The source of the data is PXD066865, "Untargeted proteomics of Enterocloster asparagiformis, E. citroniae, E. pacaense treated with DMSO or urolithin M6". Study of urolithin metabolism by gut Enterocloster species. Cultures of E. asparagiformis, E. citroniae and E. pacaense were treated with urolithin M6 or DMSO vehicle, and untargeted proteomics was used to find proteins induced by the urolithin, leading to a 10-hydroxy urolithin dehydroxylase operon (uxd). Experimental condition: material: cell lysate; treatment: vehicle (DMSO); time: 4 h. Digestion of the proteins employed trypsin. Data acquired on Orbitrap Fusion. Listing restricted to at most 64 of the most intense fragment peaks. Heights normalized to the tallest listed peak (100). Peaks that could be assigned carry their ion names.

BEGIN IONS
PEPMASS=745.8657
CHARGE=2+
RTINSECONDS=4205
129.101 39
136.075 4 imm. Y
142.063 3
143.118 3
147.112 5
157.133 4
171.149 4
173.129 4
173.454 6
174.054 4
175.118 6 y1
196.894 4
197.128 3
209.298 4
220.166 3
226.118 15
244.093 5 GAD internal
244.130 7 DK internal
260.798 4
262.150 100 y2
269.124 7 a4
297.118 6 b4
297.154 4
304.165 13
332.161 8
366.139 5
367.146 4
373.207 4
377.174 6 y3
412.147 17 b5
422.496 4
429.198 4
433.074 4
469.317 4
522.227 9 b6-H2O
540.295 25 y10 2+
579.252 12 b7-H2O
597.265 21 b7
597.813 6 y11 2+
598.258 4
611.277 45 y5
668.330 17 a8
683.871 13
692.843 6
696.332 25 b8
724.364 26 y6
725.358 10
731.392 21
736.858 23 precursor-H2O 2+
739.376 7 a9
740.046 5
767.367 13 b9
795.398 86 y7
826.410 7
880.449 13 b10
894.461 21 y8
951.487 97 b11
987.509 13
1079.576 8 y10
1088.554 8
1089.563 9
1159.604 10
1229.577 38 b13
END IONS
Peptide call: [Gln->pyro-Glu]-QGGADKGVAIAYDSR
Certainty: 99%
Also possible: none found
Formula: C63H99N19O23; Theoretical neutral mass: 1489.7161 Da; Matched intensity: 71%; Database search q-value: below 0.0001; Observed mass: 1489.717 Da; Order not shown by the fragments: Q1-A4, K6-G7